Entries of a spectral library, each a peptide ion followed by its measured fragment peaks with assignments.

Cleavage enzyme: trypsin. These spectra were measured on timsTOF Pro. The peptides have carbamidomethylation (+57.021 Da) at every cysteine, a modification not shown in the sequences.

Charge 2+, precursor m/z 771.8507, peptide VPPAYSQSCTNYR
266.1776 | 26
332.1544 | 22
410.1789 | 31
424.2148 | 27
441.1577 | 29
500.0057 | 20
517.2352 | 20
528.2786 | 43 "b5"
537.6292 | 23
551.2378 | 19
556.2117 | 22
567.1761 | 22
580.2430 | 26
615.6288 | 25
617.7386 | 19
632.7858 | 35
644.3016 | 20 "int. PPAYSQ"
648.2300 | 26
651.2241 | 24
652.7880 | 17
656.7501 | 27
665.2625 | 81
665.2853 | 31 "y11-NH3++"
676.2912 | 17
686.7493 | 22
707.7516 | 19
711.2695 | 19
713.8518 | 29
714.3680 | 29
718.8535 | 19
719.2788 | 17
722.4157 | 20
724.3840 | 18
726.2194 | 27
735.9813 | 30
736.8038 | 25
742.8135 | 27
751.3595 | 23
755.3058 | 33
760.0280 | 27
763.0008 | 20
763.3374 | 34 "p-NH3++"
764.3775 | 47
765.1929 | 31
797.4590 | 27
800.3328 | 30 "y6"
830.4185 | 21
832.4018 | 19
899.9030 | 19
915.0505 | 18
923.4446 | 17
927.9024 | 17
928.3861 | 47 "y7"
1015.4147 | 39 "y8"
1016.4265 | 56
1178.4781 | 31 "y9"
1179.4915 | 48
1275.3073 | 23
1329.5029 | 21
1346.5743 | 342 "y11"
1425.5946 | 55 "y12-H2O"
1443.6284 | 999 "y12"
1542.6987 | 690 "p"
1544.6462 | 178
Assignment confidence: 99%

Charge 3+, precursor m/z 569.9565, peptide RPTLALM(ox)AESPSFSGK
159.9931 | 36
291.1651 | 64 "y3"
311.6592 | 55 "y6++"
342.1222 | 37
381.2377 | 42
393.4269 | 35
407.2390 | 51
412.7495 | 44
419.1905 | 60 "int. SPSF"
421.2024 | 47 "y4-NH3"
421.7473 | 35
426.1544 | 37
426.1803 | 70
438.2309 | 123 "y4"
440.2926 | 49
468.2955 | 86 "b4"
469.5614 | 36
474.9124 | 56
488.7383 | 54
494.3018 | 36
496.3114 | 41 "int. PTLAL"
509.2766 | 47
511.2479 | 62
511.3350 | 111 "a5"
525.2663 | 236 "y5"
538.2010 | 46
539.2348 | 42
539.3246 | 478 "b5"
539.3528 | 40
543.2916 | 39
548.9598 | 70
561.3083 | 47
576.2817 | 43 "y11-H2O++"
578.5232 | 46
580.2015 | 37
604.2995 | 56 "y6-H2O"
605.3631 | 60
607.2336 | 35
609.8253 | 37
622.3171 | 418 "y6"
622.3364 | 67
624.4151 | 344 "a6"
627.3090 | 51 "b12-NH3++"
638.3283 | 60
652.4105 | 999 "b6"
653.4370 | 69
685.3391 | 96
691.3454 | 116 "y7-H2O"
699.4083 | 38
709.3496 | 458 "y7"
709.3724 | 60
753.3616 | 48
778.4952 | 42
799.4522 | 297 "b7"
820.3691 | 39 "y8-H2O"
838.3924 | 93 "y8"
839.3940 | 120
870.4691 | 68
871.4945 | 60
909.4279 | 236 "y9"
909.4497 | 62
935.5240 | 38 "b9-CH4SO"
1056.4729 | 145 "y10"
1188.6311 | 100
Assignment confidence: 90%

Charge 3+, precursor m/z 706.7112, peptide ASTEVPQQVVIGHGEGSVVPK
242.1113 | 21 "b3-H2O"
244.1613 | 28 "y2"
300.1228 | 17
312.1462 | 16
330.1625 | 14 "int. TEV"
354.1732 | 87 "int. PQQ"
355.1511 | 14
361.1683 | 18 "a4"
371.1540 | 59 "b4-H2O"
381.1759 | 18
389.1624 | 40 "b4"
426.2116 | 13
443.2088 | 78
452.2103 | 31
453.2433 | 49 "int. VPQQ"
460.2363 | 20 "a5"
470.2218 | 25 "b5-H2O"
483.7534 | 16 "y10++"
488.2306 | 65 "b5"
506.2828 | 14
511.2603 | 13
524.3165 | 17
544.3353 | 14
552.3129 | 65 "int. PQQVV"
577.3222 | 13
586.7935 | 15
587.2995 | 36
624.2672 | 26
627.3123 | 15
635.8260 | 77
644.8369 | 14
651.3803 | 23
665.3947 | 65 "int. PQQVVI"
666.3135 | 27
680.3698 | 20
687.3080 | 18
722.4133 | 16
723.3400 | 21
737.3538 | 15
772.4140 | 84 "y8"
802.3822 | 13
818.4130 | 39
836.4239 | 57
859.4718 | 26
873.4147 | 15
907.5007 | 13
935.4824 | 20
966.4931 | 116 "y10"
981.0289 | 13
1079.5825 | 72 "y11"
1178.6470 | 36 "y12"
1189.5934 | 33
1277.7252 | 23 "y13"
1288.6588 | 58
1387.7374 | 148
1405.7692 | 59 "y14"
1487.7955 | 23
1516.8146 | 31 "y15-NH3"
1595.8494 | 54
1612.8777 | 66 "y16-H2O"
1630.8843 | 999 "y16"
1632.9283 | 32
1729.9517 | 167 "y17"
1858.9917 | 40 "y18"
Assignment confidence: 99%